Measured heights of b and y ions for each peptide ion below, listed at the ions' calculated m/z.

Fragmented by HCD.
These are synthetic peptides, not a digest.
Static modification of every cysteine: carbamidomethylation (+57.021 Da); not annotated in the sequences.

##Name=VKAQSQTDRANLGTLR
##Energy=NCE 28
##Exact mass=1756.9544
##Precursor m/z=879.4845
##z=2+
| M/Z | Abundance [%] | Annotation |
| :-: | :-: | :-: |
| 175.119 | 67 | y1 |
| 228.171 | 13 | b2 |
| 288.203 | 7 | y2 |
| 299.208 | 6 | b3 |
| 427.266 | 4 | b4 |
| 446.272 | 8 | y4 |
| 450.772 | 24 | y8++ |
| 559.356 | 8 | y5 |
| 622.839 | 4 | y11++ |
| 642.357 | 4 | b6 |
| 656.852 | 5 | b12++ |
| 666.355 | 9 | y12++ |
| 673.399 | 6 | y6 |
| 730.384 | 5 | y13++ |
| 735.887 | 7 | b14++ |
| 744.436 | 19 | y7 |
| 765.903 | 14 | y14++ |
| 792.429 | 9 | b15++ |
| 829.950 | 5 | y15++ |
| 858.432 | 100 | b8 |
| 900.537 | 76 | y8 |
| 1014.533 | 4 | b9 |
| 1199.613 | 7 | b11 |
| 1470.766 | 4 | b14 |
| 1583.850 | 12 | b15 |

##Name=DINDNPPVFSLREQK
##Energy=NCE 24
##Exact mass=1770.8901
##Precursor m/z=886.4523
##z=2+
| M/Z | Abundance [%] | Annotation |
| :-: | :-: | :-: |
| 147.113 | 6 | y1 |
| 229.118 | 14 | b2 |
| 275.171 | 10 | y2 |
| 343.161 | 12 | b3 |
| 404.214 | 2 | y3 |
| 458.188 | 23 | b4 |
| 552.314 | 5 | y9++ |
| 560.315 | 11 | y4 |
| 572.231 | 34 | b5 |
| 600.840 | 85 | y10++ |
| 657.862 | 81 | y11++ |
| 669.284 | 6 | b6 |
| 673.399 | 8 | y5 |
| 715.375 | 10 | y12++ |
| 760.431 | 20 | y6 |
| 772.397 | 31 | y13++ |
| 813.400 | 4 | b14++ |
| 828.939 | 30 | y14++ |
| 865.405 | 12 | b8 |
| 907.500 | 29 | y7 |
| 1006.568 | 3 | y8 |
| 1012.473 | 5 | b9 |
| 1103.621 | 42 | y9 |
| 1200.674 | 100 | y10 |
| 1314.716 | 12 | y11 |
| 1429.743 | 4 | y12 |
| 1497.733 | 7 | b13 |
| 1543.786 | 3 | y13 |
| 1625.792 | 3 | b14 |

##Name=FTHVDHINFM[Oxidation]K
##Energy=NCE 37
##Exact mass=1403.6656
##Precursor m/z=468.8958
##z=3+
| M/Z | Abundance [%] | Annotation |
| :-: | :-: | :-: |
| 147.113 | 94 | y1 |
| 249.123 | 50 | b2 |
| 294.148 | 100 | y2 |
| 369.172 | 44 | b6++ |
| 386.182 | 88 | b3 |
| 403.205 | 28 | y6++ |
| 425.714 | 12 | b7++ |
| 441.217 | 61 | y3 |
| 460.718 | 24 | y7++ |
| 482.735 | 63 | b8++ |
| 485.251 | 20 | b4 |
| 510.253 | 12 | y8++ |
| 555.260 | 86 | y4 |
| 556.270 | 31 | b9++ |
| 578.782 | 9 | y9++ |
| 600.278 | 62 | b5 |
| 629.306 | 3 | y10++ |
| 668.344 | 22 | y5 |
| 737.337 | 56 | b6 |
| 805.403 | 10 | y6 |
| 850.421 | 8 | b7 |
| 920.429 | 12 | y7 |
| 964.464 | 15 | b8 |
| 1019.498 | 7 | y8 |

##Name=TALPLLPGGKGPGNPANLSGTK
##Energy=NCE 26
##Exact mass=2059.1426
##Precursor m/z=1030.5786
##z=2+
| M/Z | Abundance [%] | Annotation |
| :-: | :-: | :-: |
| 147.113 | 1 | y1 |
| 173.092 | 4 | b2 |
| 248.160 | 1 | y2 |
| 286.176 | 5 | b3 |
| 305.182 | 3 | y3 |
| 383.229 | 6 | b4 |
| 392.214 | 6 | y4 |
| 496.313 | 26 | b5 |
| 505.298 | 3 | y5 |
| 609.397 | 31 | b6 |
| 619.341 | 3 | y6 |
| 706.450 | 1 | b7 |
| 726.384 | 35 | y16++ |
| 763.471 | 1 | b8 |
| 782.926 | 12 | y17++ |
| 787.431 | 10 | y8 |
| 887.994 | 76 | y19++ |
| 901.474 | 1 | y9 |
| 944.536 | 11 | y20++ |
| 948.588 | 1 | b10 |
| 958.495 | 1 | y10 |
| 980.055 | 1 | y21++ |
| 1005.609 | 2 | b11 |
| 1055.548 | 5 | y11 |
| 1112.569 | 15 | y12 |
| 1240.664 | 2 | y13 |
| 1273.726 | 4 | b14 |
| 1297.686 | 2 | y14 |
| 1354.707 | 5 | y15 |
| 1441.816 | 1 | b16 |
| 1451.760 | 100 | y16 |
| 1555.859 | 1 | b17 |
| 1564.844 | 5 | y17 |
| 1668.943 | 1 | b18 |
| 1677.928 | 2 | y18 |
| 1755.975 | 1 | b19 |
| 1774.981 | 4 | y19 |

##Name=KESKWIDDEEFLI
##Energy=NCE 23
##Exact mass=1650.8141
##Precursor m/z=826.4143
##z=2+
| M/Z | Abundance [%] | Annotation |
| :-: | :-: | :-: |
| 132.102 | 2 | y1 |
| 245.186 | 19 | y2 |
| 258.145 | 2 | b2 |
| 345.177 | 2 | b3 |
| 392.254 | 5 | y3 |
| 473.272 | 8 | b4 |
| 501.748 | 1 | b8++ |
| 521.297 | 1 | y4 |
| 566.269 | 2 | b9++ |
| 630.791 | 14 | b10++ |
| 650.340 | 2 | y5 |
| 659.351 | 6 | b5 |
| 704.325 | 71 | b11++ |
| 760.867 | 100 | b12++ |
| 765.367 | 1 | y6 |
| 772.435 | 12 | b6 |
| 887.462 | 6 | b7 |
| 993.478 | 2 | y8 |
| 1002.489 | 5 | b8 |
| 1131.532 | 3 | b9 |
| 1179.557 | 2 | y9 |
| 1260.574 | 7 | b10 |
| 1394.684 | 2 | y11 |
| 1407.643 | 8 | b11 |

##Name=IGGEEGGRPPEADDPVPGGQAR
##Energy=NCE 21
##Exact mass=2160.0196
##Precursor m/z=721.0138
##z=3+
| M/Z | Abundance [%] | Annotation |
| :-: | :-: | :-: |
| 171.113 | 5 | b2 |
| 175.119 | 1 | y1 |
| 228.134 | 3 | b3 |
| 246.156 | 1 | y2 |
| 293.159 | 47 | y6++ |
| 357.177 | 10 | b4 |
| 391.219 | 14 | y8++ |
| 431.236 | 1 | y4 |
| 448.733 | 3 | y9++ |
| 486.219 | 8 | b5 |
| 488.258 | 3 | y5 |
| 506.246 | 1 | y10++ |
| 540.259 | 2 | b11++ |
| 541.765 | 1 | y11++ |
| 543.241 | 1 | b6 |
| 575.778 | 4 | b12++ |
| 585.310 | 100 | y6 |
| 600.262 | 1 | b7 |
| 633.291 | 7 | b13++ |
| 684.379 | 3 | y7 |
| 690.805 | 36 | b14++ |
| 703.339 | 16 | y14++ |
| 739.331 | 15 | b15++ |
| 756.363 | 9 | b8 |
| 781.432 | 20 | y8 |
| 788.866 | 59 | b16++ |
| 809.900 | 6 | y16++ |
| 837.392 | 1 | b17++ |
| 838.411 | 28 | y17++ |
| 865.903 | 1 | b18++ |
| 894.413 | 1 | b19++ |
| 896.458 | 3 | y9 |
| 902.932 | 18 | y18++ |
| 958.443 | 1 | b20++ |
| 967.454 | 3 | y19++ |
| 995.964 | 8 | y20++ |
| 1011.485 | 2 | y10 |
| 1024.475 | 13 | y21++ |
| 1079.512 | 1 | b11 |
| 1082.522 | 1 | y11 |
| 1150.549 | 1 | b12 |
| 1265.576 | 1 | b13 |
| 1380.603 | 6 | b14 |
| 1576.724 | 5 | b16 |

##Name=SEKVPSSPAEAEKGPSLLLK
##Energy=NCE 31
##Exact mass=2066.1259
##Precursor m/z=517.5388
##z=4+
| M/Z | Abundance [%] | Annotation |
| :-: | :-: | :-: |
| 147.113 | 19 | y1 |
| 173.092 | 4 | b3++ |
| 217.082 | 11 | b2 |
| 260.197 | 13 | y2 |
| 271.153 | 2 | b5++ |
| 314.669 | 3 | b6++ |
| 335.729 | 6 | y6++ |
| 345.177 | 10 | b3 |
| 358.185 | 2 | b7++ |
| 364.239 | 4 | y7++ |
| 373.281 | 5 | y3 |
| 406.711 | 3 | b8++ |
| 428.287 | 7 | y8++ |
| 442.230 | 2 | b9++ |
| 444.245 | 44 | b4 |
| 451.598 | 100 | y13+++ |
| 480.608 | 5 | y14+++ |
| 486.365 | 2 | y4 |
| 492.808 | 3 | y9++ |
| 528.327 | 19 | y10++ |
| 541.298 | 4 | b5 |
| 541.970 | 5 | y16+++ |
| 573.397 | 4 | y5 |
| 592.848 | 35 | y11++ |
| 617.691 | 2 | y18+++ |
| 628.366 | 57 | y12++ |
| 670.450 | 9 | y6 |
| 676.893 | 81 | y13++ |
| 699.349 | 2 | b14++ |
| 715.362 | 25 | b7 |
| 720.409 | 12 | y14++ |
| 727.471 | 32 | y7 |
| 763.925 | 4 | y15++ |
| 812.451 | 10 | y16++ |
| 855.566 | 9 | y8 |
| 861.985 | 1 | y17++ |
| 883.452 | 3 | b9 |
| 984.609 | 4 | y9 |
| 1055.646 | 5 | y10 |
| 1184.688 | 2 | y11 |
| 1255.726 | 1 | y12 |

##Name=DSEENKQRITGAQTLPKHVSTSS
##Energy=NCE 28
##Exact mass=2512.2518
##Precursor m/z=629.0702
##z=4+
| M/Z | Abundance [%] | Annotation |
| :-: | :-: | :-: |
| 106.050 | 32 | y1 |
| 193.082 | 69 | y2 |
| 203.066 | 11 | b2 |
| 294.130 | 16 | y3 |
| 332.109 | 5 | b3 |
| 381.162 | 7 | y4 |
| 421.722 | 31 | y8++ |
| 461.151 | 5 | b4 |
| 478.264 | 3 | y9++ |
| 480.230 | 3 | y5 |
| 486.571 | 12 | b13+++ |
| 494.228 | 9 | b8++ |
| 520.253 | 17 | b14+++ |
| 550.770 | 3 | b9++ |
| 557.948 | 3 | b15+++ |
| 575.194 | 3 | b5 |
| 601.294 | 15 | b10++ |
| 604.331 | 7 | y17+++ |
| 617.289 | 13 | y6 |
| 665.323 | 41 | b12++ |
| 678.684 | 29 | b18+++ |
| 685.043 | 8 | y19+++ |
| 707.370 | 4 | y14++ |
| 711.706 | 50 | b19+++ |
| 728.057 | 5 | y20+++ |
| 729.353 | 60 | b13++ |
| 740.717 | 49 | b20+++ |
| 745.384 | 5 | y7 |
| 771.072 | 12 | y21+++ |
| 774.400 | 61 | b21+++ |
| 779.876 | 100 | b14++ |
| 803.410 | 21 | b22+++ |
| 836.418 | 19 | b15++ |
| 842.437 | 87 | y8 |
| 948.992 | 4 | b17++ |
| 955.521 | 5 | y9 |

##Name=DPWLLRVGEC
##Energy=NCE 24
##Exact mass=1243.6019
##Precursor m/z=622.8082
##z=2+
| M/Z | Abundance [%] | Annotation |
| :-: | :-: | :-: |
| 179.048 | 42 | y1 |
| 213.087 | 20 | b2 |
| 308.091 | 8 | y2 |
| 365.113 | 15 | y3 |
| 391.221 | 1 | b6++ |
| 399.166 | 59 | b3 |
| 440.756 | 1 | b7++ |
| 464.181 | 25 | y4 |
| 469.266 | 1 | b8++ |
| 512.250 | 40 | b4 |
| 516.768 | 38 | y8++ |
| 533.788 | 7 | b9++ |
| 565.295 | 24 | y9++ |
| 620.282 | 47 | y5 |
| 625.334 | 18 | b5 |
| 733.366 | 100 | y6 |
| 781.436 | 21 | b6 |
| 846.450 | 52 | y7 |
| 880.504 | 15 | b7 |
| 937.525 | 8 | b8 |
| 1032.530 | 25 | y8 |
| 1066.568 | 17 | b9 |

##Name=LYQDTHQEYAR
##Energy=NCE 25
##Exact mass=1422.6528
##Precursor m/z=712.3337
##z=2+
| M/Z | Abundance [%] | Annotation |
| :-: | :-: | :-: |
| 277.155 | 24 | b2 |
| 409.219 | 18 | y3 |
| 574.260 | 100 | y9++ |
| 655.792 | 99 | y10++ |
| 666.321 | 40 | y5 |
| 803.379 | 45 | y6 |
| 904.427 | 24 | y7 |
| 1019.454 | 58 | y8 |
| 1147.513 | 60 | y9 |

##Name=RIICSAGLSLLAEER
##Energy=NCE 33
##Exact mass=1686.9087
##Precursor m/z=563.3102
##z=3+
| M/Z | Abundance [%] | Annotation |
| :-: | :-: | :-: |
| 175.119 | 21 | y1 |
| 270.192 | 3 | b2 |
| 272.157 | 2 | b4++ |
| 304.162 | 33 | y2 |
| 309.166 | 3 | y5++ |
| 315.673 | 3 | b5++ |
| 351.192 | 4 | b6++ |
| 365.708 | 2 | y6++ |
| 379.703 | 5 | b7++ |
| 383.277 | 10 | b3 |
| 433.204 | 23 | y3 |
| 436.245 | 3 | b8++ |
| 479.761 | 6 | b9++ |
| 504.241 | 93 | y4 |
| 543.307 | 8 | b4 |
| 617.325 | 100 | y5 |
| 630.339 | 18 | b5 |
| 701.376 | 24 | b6 |
| 730.409 | 39 | y6 |
| 757.406 | 1 | b14++ |
| 758.398 | 92 | b7 |
| 817.441 | 60 | y7 |
| 871.482 | 19 | b8 |
| 930.525 | 9 | y8 |
| 958.514 | 25 | b9 |
| 987.547 | 13 | y9 |
| 1058.584 | 1 | y10 |
| 1071.598 | 16 | b10 |

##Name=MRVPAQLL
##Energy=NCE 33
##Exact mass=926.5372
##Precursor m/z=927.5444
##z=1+
| M/Z | Abundance [%] | Annotation |
| :-: | :-: | :-: |
| 132.102 | 9 | y1 |
| 288.149 | 69 | b2 |
| 387.217 | 60 | b3 |
| 541.334 | 100 | y5 |
| 555.307 | 22 | b5 |
| 640.403 | 22 | y6 |
| 683.366 | 29 | b6 |
| 796.450 | 40 | b7 |

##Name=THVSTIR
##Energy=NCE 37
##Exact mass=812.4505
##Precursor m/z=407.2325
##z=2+
| M/Z | Abundance [%] | Annotation |
| :-: | :-: | :-: |
| 175.119 | 58 | y1 |
| 239.114 | 72 | b2 |
| 288.203 | 4 | y2 |
| 338.182 | 7 | b3 |
| 356.709 | 18 | y6++ |
| 476.283 | 77 | y4 |
| 575.351 | 100 | y5 |

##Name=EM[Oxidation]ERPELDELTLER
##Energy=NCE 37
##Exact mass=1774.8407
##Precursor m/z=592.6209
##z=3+
| M/Z | Abundance [%] | Annotation |
| :-: | :-: | :-: |
| 175.119 | 35 | y1 |
| 209.126 | 1 | y3++ |
| 259.650 | 2 | y4++ |
| 277.085 | 2 | b2 |
| 304.162 | 18 | y2 |
| 316.192 | 1 | y5++ |
| 394.666 | 1 | b6++ |
| 417.246 | 33 | y3 |
| 508.721 | 1 | b8++ |
| 518.293 | 100 | y4 |
| 562.229 | 1 | b4 |
| 573.243 | 1 | b9++ |
| 607.817 | 1 | y10++ |
| 631.377 | 41 | y5 |
| 659.282 | 1 | b5 |
| 685.867 | 7 | y11++ |
| 750.389 | 15 | y12++ |
| 760.420 | 23 | y6 |
| 788.324 | 8 | b6 |
| 823.906 | 3 | y13++ |
| 875.447 | 24 | y7 |
| 901.408 | 2 | b7 |
| 988.531 | 4 | y8 |
| 1016.435 | 9 | b8 |
| 1145.478 | 8 | b9 |
| 1214.626 | 3 | y10 |